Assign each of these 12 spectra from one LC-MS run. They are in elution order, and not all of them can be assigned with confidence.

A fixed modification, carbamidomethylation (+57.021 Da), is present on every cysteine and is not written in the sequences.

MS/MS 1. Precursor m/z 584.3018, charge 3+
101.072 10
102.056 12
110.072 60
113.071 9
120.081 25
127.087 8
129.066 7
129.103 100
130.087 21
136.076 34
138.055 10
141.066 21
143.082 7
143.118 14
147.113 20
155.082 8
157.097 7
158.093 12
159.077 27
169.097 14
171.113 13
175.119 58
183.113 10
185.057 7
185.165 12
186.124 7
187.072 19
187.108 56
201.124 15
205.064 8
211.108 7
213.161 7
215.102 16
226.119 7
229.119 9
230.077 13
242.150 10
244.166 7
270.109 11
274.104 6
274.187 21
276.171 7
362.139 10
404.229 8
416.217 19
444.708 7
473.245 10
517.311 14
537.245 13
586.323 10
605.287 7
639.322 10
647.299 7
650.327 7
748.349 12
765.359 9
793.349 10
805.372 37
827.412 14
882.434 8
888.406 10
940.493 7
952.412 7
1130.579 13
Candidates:
1. GESAFKPASDDKLQTR at M+1 (75%)
What each peak is: 101.07 imm. Q; 102.06 imm. E; 120.08 imm. F; 158.09 y1-NH3; 159.08 a2; 175.12 y1; 187.07 b2; 274.10 b3; 276.17 y2; 404.23 y3; 517.31 y4; 1130.58 y10

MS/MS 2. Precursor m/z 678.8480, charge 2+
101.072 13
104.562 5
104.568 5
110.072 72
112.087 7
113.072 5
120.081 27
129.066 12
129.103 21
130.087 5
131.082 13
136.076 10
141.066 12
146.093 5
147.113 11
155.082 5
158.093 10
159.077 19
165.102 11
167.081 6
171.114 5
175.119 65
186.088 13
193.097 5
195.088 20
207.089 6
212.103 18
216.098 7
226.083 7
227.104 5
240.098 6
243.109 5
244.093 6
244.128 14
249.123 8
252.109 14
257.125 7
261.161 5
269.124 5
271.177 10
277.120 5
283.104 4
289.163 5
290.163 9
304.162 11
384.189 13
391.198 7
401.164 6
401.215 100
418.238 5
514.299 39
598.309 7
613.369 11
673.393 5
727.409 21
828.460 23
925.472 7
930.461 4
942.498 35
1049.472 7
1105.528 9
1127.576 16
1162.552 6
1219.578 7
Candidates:
1. ASAGQNTNVLPER (99%)
Precursor mass error: +1.6 ppm
Source protein: NlpB/DapX lipoprotein domain protein (L490_1485, A0ABR4RCK1)
What each peak is: 101.07 imm. Q; 112.09 imm. R-NH3; 129.07 internal-AG; 131.08 a2; 141.07 b2-H2O; 158.09 y1-NH3; 159.08 b2; 175.12 y1; 186.09 internal-GQ; 212.10 b3-H2O; 216.10 internal-NT; 227.10 internal-PE; 243.11 internal-QN; 257.13 internal-AGQ; 269.12 b4-H2O; 304.16 y2; 384.19 y3-NH3; 401.22 y3; 514.30 y4; 613.37 y5; 727.41 y6; 828.46 y7; 925.47 y8-NH3; 942.50 y8; 1127.58 y10

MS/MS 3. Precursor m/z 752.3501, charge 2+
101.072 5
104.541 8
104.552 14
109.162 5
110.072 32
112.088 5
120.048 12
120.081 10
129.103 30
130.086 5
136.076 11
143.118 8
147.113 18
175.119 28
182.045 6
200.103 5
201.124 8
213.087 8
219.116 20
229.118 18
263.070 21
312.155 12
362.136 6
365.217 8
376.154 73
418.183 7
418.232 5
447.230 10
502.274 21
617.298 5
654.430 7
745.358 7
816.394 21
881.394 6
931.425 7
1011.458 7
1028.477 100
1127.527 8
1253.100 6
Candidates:
1. LDM(ox)VPDAQDAQQR at M+1 (99%)
Source protein: GTPase Obg (obg, Q7WQL8)
What each peak is: 101.07 imm. Q; 112.09 imm. R-NH3; 175.12 y1; 200.10 internal-AQ; 201.12 a2; 213.09 internal-PD; 229.12 b2; 263.07 internal-DM(ox); 312.16 b3-CH4SO; 362.14 internal-DM(ox)V; 376.15 b3; 502.27 y4; 617.30 y5; 745.36 y6; 816.39 y7; 931.43 y8; 1011.46 y9-NH3; 1028.48 y9

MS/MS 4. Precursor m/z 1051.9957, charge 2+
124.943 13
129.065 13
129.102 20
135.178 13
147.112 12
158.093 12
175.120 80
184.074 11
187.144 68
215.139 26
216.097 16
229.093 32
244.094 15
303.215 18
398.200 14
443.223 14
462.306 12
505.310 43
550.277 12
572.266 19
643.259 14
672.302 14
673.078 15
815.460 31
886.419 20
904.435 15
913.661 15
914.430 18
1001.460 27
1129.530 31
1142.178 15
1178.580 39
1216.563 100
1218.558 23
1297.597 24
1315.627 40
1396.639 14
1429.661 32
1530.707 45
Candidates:
1. TLNNETNVSQSYMDTTKR at M+1 (99%)
Source protein: ABC transporter, substrate-binding protein, family 5 (L490_4417, A0ABR4RPY4)
What each peak is: 158.09 y1-NH3; 175.12 y1; 187.14 a2; 215.14 b2; 216.10 internal-TN; 229.09 internal-NN; 244.09 internal-NE; 303.22 y2; 443.22 b4; 505.31 y4; 572.27 b5; 886.42 b8; 914.43 y7; 1001.46 y8; 1129.53 y9; 1216.56 y10; 1297.60 y11-H2O; 1315.63 y11; 1429.66 y12; 1530.71 y13

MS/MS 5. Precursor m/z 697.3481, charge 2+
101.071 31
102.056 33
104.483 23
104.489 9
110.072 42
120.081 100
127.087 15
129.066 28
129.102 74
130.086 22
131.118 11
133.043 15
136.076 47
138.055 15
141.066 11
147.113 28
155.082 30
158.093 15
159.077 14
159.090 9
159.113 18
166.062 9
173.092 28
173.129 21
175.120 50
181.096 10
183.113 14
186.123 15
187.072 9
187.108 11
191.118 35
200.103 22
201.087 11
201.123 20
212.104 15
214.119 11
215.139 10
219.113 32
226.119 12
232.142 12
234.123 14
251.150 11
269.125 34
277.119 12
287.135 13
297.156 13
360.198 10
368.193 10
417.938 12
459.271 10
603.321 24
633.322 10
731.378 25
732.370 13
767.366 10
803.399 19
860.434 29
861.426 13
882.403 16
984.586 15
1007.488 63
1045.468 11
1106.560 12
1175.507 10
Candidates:
1. GAASVFEQGSVGAGR at M+1 (99%)
Source protein: Probable D-aminopeptidase (BB3709, A0A0H3LU76)
What each peak is: 101.07 a2; 102.06 imm. E; 120.08 imm. F; 129.07 b2; 158.09 y1-NH3; 175.12 y1; 200.10 b3; 232.14 y2; 269.13 b4-H2O; 287.14 b4; 360.20 y4; 368.19 b5-H2O; 459.27 y5; 603.32 y7; 731.38 y8; 860.43 y9; 1007.49 y10; 1106.56 y11

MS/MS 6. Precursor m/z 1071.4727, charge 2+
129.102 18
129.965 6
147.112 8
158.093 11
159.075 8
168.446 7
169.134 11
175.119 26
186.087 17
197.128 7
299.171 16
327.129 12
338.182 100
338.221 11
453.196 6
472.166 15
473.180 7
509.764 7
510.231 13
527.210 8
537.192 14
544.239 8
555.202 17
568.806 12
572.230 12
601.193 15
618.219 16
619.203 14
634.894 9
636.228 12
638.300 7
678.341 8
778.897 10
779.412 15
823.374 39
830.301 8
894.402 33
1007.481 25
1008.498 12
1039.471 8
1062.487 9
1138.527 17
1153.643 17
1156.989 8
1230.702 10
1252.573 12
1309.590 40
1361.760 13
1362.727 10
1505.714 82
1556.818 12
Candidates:
1. TGTDNM(ox)PVGNMLAGQQGDYR at M+1 (99%)
Source protein: Cell division protein FtsZ (ftsZ, A0ABR4RDJ6)
What each peak is: 158.09 y1-NH3; 159.08 b2; 169.13 internal-PV-CO; 175.12 y1; 186.09 internal-GQ; 197.13 internal-PV; 338.18 y2; 472.17 b5-NH3; 510.23 y4; 572.23 b6-CH4SO; 618.22 b6-H2O; 619.20 b6-NH3; 636.23 b6; 823.37 y7; 894.40 y8; 1007.48 y9; 1138.53 y10; 1252.57 y11; 1309.59 y12; 1505.71 y14

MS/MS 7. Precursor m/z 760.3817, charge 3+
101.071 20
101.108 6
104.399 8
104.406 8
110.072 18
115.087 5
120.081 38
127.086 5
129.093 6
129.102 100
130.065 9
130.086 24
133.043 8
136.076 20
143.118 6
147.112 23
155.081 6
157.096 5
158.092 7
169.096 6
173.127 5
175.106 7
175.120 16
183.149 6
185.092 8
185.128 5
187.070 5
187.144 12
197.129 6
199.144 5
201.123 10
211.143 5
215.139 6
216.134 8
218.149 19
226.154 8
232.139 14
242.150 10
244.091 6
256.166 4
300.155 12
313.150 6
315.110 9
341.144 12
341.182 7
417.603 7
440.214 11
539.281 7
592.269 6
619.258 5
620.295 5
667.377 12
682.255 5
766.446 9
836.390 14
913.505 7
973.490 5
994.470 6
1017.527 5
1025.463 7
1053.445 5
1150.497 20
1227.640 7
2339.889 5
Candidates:
1. KPDQVVVFSKPGCPFCVDAK at M+1 (99%)
Source protein: Glutaredoxin domain protein (L490_2831, A0ABR4RCJ5)
What each peak is: 101.07 imm. Q; 101.11 a1; 120.08 imm. F; 129.10 y1-H2O; 130.09 y1-NH3; 133.04 imm. C(cam); 147.11 y1; 201.12 y2-NH3; 218.15 y2; 226.15 b2; 315.11 internal-PGC; 341.14 internal-PDQ; 341.18 b3; 440.21 internal-PDQV; 539.28 internal-PDQVV; 592.27 y5; 667.38 b6; 766.45 b7; 836.39 y7; 913.51 b8; 973.49 b17^2; 1053.45 y9; 1150.50 y10

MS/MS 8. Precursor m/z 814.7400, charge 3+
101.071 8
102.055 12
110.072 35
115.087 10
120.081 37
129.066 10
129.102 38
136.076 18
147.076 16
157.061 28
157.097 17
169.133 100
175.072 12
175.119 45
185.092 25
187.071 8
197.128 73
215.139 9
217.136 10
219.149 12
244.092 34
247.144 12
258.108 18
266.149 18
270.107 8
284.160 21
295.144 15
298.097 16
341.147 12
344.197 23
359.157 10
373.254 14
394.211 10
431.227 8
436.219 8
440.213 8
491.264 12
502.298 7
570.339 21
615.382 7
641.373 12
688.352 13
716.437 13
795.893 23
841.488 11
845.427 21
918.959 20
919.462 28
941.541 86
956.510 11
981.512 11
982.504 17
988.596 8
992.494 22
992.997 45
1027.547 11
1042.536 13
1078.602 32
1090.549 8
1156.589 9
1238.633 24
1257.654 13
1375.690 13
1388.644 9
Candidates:
1. SSSPVFFVSQHCHPQTLEVVR at M+1 (99%)
Source protein: Glycine dehydrogenase (decarboxylating) (gcvP, Q7WP29)
What each peak is: 101.07 imm. Q; 102.06 imm. E; 110.07 imm. H; 120.08 imm. F; 147.08 a2; 157.06 b2-H2O; 157.10 internal-SP-CO; 169.13 internal-PV-CO; 175.07 b2; 175.12 y1; 185.09 internal-SP; 197.13 internal-PV; 215.14 internal-TL; 219.15 internal-VF-CO; 244.09 b3-H2O; 247.14 internal-VF; 266.15 internal-SPV-H2O; 284.16 internal-SPV; 295.14 internal-FF; 298.10 internal-HC; 341.15 b4-H2O; 344.20 internal-PVF; 359.16 b4; 373.25 y3; 394.21 internal-VFF; 431.23 internal-SPVF; 440.21 b5-H2O; 491.26 internal-PVFF; 502.30 y4; 615.38 y5; 688.35 y11^2; 716.44 y6; 795.89 y13^2; 845.43 y14^2; 918.96 y15^2; 919.46 y15^2 M+1; 941.54 y8; 992.49 y16^2; 993.00 y16^2 M+1; 1078.60 y9; 1090.55 y18^2; 1238.63 y10; 1375.69 y11

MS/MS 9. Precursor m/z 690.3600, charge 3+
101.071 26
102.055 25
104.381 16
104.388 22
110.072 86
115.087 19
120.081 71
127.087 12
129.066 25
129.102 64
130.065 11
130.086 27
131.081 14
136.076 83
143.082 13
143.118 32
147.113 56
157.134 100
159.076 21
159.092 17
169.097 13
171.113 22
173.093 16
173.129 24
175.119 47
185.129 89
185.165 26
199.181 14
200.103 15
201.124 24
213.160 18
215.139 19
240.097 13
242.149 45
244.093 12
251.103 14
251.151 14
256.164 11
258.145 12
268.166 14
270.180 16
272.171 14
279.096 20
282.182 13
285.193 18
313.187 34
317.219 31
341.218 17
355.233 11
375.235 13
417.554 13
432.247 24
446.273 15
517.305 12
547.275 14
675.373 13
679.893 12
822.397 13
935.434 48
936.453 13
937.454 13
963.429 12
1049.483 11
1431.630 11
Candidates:
1. LAAGIVISASHNPYQDN(deam)GIK (99%)
Precursor mass error: -0.4 ppm
Source protein: Phosphoglucosamine mutase (glmM, Q7WMD0)
What each peak is: 101.07 imm. Q; 110.07 imm. H; 129.10 y1-H2O; 130.09 y1-NH3; 136.08 imm. Y; 147.11 y1; 157.13 a2; 185.13 b2; 200.10 internal-AAG; 242.15 internal-AGI; 256.16 b3; 270.18 internal-GIV; 285.19 a4; 313.19 b4; 317.22 y3; 341.22 internal-AGIV; 432.25 y4; 547.28 y5; 822.40 y15^2; 935.43 y8; 1049.48 y9; 1431.63 y13

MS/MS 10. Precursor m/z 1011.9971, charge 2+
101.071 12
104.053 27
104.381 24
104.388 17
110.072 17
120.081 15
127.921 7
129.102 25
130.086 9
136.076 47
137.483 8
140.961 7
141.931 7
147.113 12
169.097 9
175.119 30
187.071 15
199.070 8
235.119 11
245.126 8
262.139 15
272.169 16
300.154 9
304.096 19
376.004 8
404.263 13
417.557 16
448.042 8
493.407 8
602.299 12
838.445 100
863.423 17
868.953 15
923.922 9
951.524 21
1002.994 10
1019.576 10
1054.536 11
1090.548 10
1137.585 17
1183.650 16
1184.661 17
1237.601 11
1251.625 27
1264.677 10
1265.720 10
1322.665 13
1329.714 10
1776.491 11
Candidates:
1. EGLIDEQFNITNEDTRK at M+1 (90%)
Source protein: Flavin reductase (L490_1491, A0ABR4R9L7)
What each peak is: 101.07 imm. Q; 120.08 imm. F; 129.10 y1-H2O; 130.09 y1-NH3; 147.11 y1; 187.07 b2; 300.15 b3; 404.26 y3; 863.42 y7; 1002.99 precursor-NH3^2; 1090.55 y9; 1237.60 y10

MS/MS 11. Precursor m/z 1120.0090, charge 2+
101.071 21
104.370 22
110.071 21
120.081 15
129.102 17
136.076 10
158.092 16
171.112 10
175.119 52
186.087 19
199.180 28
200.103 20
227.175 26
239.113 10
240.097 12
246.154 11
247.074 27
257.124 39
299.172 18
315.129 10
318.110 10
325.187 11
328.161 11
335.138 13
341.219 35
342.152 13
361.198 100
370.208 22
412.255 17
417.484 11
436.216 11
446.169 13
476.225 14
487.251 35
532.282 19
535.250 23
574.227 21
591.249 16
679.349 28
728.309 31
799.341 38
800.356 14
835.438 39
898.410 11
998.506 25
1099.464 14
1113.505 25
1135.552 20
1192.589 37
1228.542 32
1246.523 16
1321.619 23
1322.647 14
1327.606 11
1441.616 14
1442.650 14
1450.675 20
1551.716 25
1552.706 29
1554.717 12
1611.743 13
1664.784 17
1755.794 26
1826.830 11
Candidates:
1. MDAQQLTEEGHYGVFGTAGAR at M+1 (85%)
Source protein: Aconitate hydratase B (acnB, A0A0H3LKS2)
What each peak is: 101.07 imm. Q; 110.07 imm. H; 120.08 imm. F; 136.08 imm. Y; 158.09 y1-NH3; 175.12 y1; 200.10 internal-AGA; 246.15 y2; 247.07 b2; 315.13 internal-DAQ; 318.11 b3; 328.16 internal-AQQ; 370.21 internal-QQL; 446.17 b4; 532.28 y6; 574.23 b5; 679.35 y7; 835.44 y9; 998.51 y10; 1135.55 y11; 1192.59 y12; 1321.62 y13; 1450.68 y14; 1551.72 y15; 1664.78 y16

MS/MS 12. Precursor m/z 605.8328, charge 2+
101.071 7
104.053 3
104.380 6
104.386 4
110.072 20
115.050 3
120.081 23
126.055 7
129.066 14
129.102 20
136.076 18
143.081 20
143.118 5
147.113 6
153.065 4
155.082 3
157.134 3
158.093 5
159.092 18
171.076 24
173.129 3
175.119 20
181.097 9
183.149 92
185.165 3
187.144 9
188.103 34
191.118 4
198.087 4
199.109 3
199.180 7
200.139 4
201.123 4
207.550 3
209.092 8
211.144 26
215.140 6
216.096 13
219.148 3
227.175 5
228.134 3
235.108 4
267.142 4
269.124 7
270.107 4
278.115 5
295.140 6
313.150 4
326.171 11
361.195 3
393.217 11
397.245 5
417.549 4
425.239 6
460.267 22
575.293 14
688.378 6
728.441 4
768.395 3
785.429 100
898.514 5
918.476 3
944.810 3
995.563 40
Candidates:
1. NTPIPIDVWR (99%)
Precursor mass error: +0.4 ppm
Source protein: PF04214 family protein (L490_4296, A0ABR4RI35)
What each peak is: 158.09 y1-NH3; 159.09 imm. W; 175.12 y1; 181.10 internal-TP-H2O; 183.15 internal-PI-CO; 188.10 a2; 198.09 b2-H2O; 199.11 internal-TP; 211.14 internal-PI; 216.10 b2; 295.14 b3-H2O; 313.15 b3; 326.17 internal-PID; 361.20 y2; 393.22 y6^2; 425.24 internal-PIDV; 460.27 y3; 575.29 y4; 688.38 y5; 768.40 y6-NH3; 785.43 y6; 898.51 y7; 995.56 y8

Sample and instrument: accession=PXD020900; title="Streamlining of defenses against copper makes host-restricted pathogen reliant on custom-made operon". The sample material stems from Bordetella bronchiseptica. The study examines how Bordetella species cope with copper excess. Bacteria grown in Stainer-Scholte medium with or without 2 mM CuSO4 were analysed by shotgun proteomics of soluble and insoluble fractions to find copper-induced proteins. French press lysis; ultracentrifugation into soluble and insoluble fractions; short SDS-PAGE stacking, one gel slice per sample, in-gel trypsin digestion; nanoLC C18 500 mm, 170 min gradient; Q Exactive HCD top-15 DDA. Conditions of this sample: material: cells; medium: Stainer-Scholte medium. Peptides were generated by digestion with trypsin. Tandem mass spectra were obtained on Q Exactive.